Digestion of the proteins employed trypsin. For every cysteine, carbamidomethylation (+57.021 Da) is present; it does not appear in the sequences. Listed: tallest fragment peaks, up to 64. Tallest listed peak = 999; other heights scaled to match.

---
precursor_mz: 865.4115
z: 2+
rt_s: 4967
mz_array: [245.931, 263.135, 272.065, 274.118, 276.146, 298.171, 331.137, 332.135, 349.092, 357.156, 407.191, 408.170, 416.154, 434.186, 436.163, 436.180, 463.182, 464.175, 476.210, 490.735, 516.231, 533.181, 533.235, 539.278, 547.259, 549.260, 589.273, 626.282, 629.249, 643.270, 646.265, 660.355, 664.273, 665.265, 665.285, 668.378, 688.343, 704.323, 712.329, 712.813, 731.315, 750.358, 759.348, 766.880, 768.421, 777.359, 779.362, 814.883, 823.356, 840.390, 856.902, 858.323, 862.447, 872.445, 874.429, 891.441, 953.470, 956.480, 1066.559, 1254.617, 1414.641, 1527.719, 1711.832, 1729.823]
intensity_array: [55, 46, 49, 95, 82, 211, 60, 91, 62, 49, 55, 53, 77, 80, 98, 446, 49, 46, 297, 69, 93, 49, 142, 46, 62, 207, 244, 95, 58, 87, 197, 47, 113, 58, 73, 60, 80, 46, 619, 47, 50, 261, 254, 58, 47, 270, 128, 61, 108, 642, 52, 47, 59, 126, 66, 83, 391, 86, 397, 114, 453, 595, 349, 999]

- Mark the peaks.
  436.180 y3+ +CEK | 549.260 y4+ +L | 712.329 y5+ +Y | 840.390 y6+ +Q | 953.470 y7+ +I | 1066.559 y8+ +L | 1254.617 y10+ +GM | 1414.641 y11+ +C | 1527.719 y12+ +L | 814.883 y13++ +T | 476.210 b4+ | 533.235 b5+ +G | 664.273 b6+ +M | 777.359 b7+ +L | 823.356 y6-NH3+ | 298.171 b3-H2O+ | 646.265 b6-H2O+ | 759.348 b7-H2O+ | 872.445 b8-H2O+ | 856.902 precursor-NH3++ | 1729.823 precursor+ | 274.118 internal-LC

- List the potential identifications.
    TTLCGMLIQYLCEK (99%)